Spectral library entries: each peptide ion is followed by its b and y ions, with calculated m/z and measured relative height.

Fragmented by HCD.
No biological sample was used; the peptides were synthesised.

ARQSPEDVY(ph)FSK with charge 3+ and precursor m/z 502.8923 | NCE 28
147.113 13 y1
222.122 5 b4²⁺
228.146 5 b2
234.145 14 y2
270.648 25 b5²⁺
335.169 14 b6²⁺
356.204 8 b3
362.159 9 y5²⁺
381.213 18 y3
392.683 19 b7²⁺
419.673 5 y6²⁺
442.217 2 b8²⁺
443.236 100 b4
532.720 16 y8²⁺
624.243 87 y4
669.331 29 b6
723.311 32 y5
784.358 43 b7
838.338 68 y6
883.427 5 b8
967.381 9 y7

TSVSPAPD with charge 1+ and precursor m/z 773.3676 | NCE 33
189.087 4 b2
231.098 100 y2
288.155 4 b3
302.135 9 y3
375.187 11 b4
399.187 23 y4
472.240 3 b5
486.219 8 y5
543.277 5 b6

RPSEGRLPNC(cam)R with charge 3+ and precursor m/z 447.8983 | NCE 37
175.119 40 y1
273.626 17 y4²⁺
335.150 9 y2
342.183 50 b6²⁺
398.725 9 b7²⁺
436.730 72 y7²⁺
449.193 23 y3
470.236 18 b4
501.251 33 y8²⁺
504.273 28 b9²⁺
527.257 10 b5
546.245 100 y4
593.293 21 y10²⁺
659.329 30 y5

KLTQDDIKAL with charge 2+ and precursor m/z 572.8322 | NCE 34
132.102 62 y1
203.139 100 y2
242.186 85 b2
331.234 92 y3
343.234 15 b3
444.318 23 y4
507.285 77 b9²⁺
586.320 23 b5
701.346 85 b6
814.430 85 b7
903.478 23 y8
942.525 23 b8
1016.562 15 y9

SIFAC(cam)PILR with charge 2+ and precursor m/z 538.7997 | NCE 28
175.119 7 y1
201.123 32 b2
288.203 3 y2
329.689 22 y5²⁺
348.192 18 b3
365.207 1 y6²⁺
401.287 1 y3
419.229 8 b4
438.742 31 y7²⁺
498.340 57 y4
658.370 56 y5
729.408 59 y6
876.476 100 y7

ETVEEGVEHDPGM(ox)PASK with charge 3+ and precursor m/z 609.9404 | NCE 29
147.113 30 y1
231.098 34 b2
234.145 19 y2
352.176 9 y7²⁺
402.235 44 y4
478.219 24 y9²⁺
542.740 16 y10²⁺
549.270 8 y5
592.274 11 y11²⁺
606.292 18 y6
620.785 96 y12²⁺
685.306 100 y13²⁺
703.344 86 y7
749.828 94 y14²⁺
799.362 58 y15²⁺
818.371 25 y8
955.430 16 y9